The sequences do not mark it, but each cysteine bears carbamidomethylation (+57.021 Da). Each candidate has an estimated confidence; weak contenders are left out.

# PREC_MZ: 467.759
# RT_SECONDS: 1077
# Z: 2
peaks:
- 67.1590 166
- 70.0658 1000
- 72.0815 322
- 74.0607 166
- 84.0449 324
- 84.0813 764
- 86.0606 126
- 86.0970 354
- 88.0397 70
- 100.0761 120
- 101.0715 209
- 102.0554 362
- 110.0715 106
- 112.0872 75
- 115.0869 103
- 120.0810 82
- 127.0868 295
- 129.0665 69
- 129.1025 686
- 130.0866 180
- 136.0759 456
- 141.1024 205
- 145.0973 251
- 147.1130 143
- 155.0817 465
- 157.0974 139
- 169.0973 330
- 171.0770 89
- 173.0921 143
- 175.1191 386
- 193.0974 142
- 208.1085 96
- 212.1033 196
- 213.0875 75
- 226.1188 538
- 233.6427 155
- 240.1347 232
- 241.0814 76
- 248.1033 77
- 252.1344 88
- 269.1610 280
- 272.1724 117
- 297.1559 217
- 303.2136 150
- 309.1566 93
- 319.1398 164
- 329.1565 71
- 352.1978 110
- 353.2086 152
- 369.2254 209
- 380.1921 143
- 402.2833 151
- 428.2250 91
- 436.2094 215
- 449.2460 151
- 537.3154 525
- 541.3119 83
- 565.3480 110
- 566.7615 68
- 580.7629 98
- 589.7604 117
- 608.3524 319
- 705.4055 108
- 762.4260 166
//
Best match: ATGPAAPPPR
Conf.: 99%
PTMs: none | Formula: C41H67N13O12 | Theoretical neutral mass: 933.5032 Da | Share of listed intensity explained: 43% | Bond coverage: 7 of 9 | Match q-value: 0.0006 | Protein: Synemin (SYNM, O15061) | Observed mass: 933.503 Da
Peak annotations:
* 70.0658 = imm P
* 74.0607 = imm T
* 112.0872 = imm R-NH3
* 145.0973 = a2
* 155.0817 = b2-H2O
* 173.0921 = b2
* 175.1191 = y1
* 212.1033 = b3-H2O
* 226.1188 = internal GPA
* 240.1347 = internal PAA
* 269.1610 = y5^2
* 272.1724 = y2
* 297.1559 = internal GPAA
* 309.1566 = b4-H2O
* 352.1978 = y3-NH3
* 353.2086 = y7^2
* 369.2254 = y3
* 380.1921 = b5-H2O
* 537.3154 = y5
* 608.3524 = y6
* 705.4055 = y7
* 762.4260 = y8

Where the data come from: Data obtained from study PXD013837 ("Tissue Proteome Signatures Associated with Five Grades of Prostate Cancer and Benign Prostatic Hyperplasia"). The analysed material came from Homo sapiens. Recorded for this sample: material: prostate tissue; clinical group: benign prostatic hyperplasia. Proteins were subjected to digestion with trypsin. Measured on Q Exactive (HCD).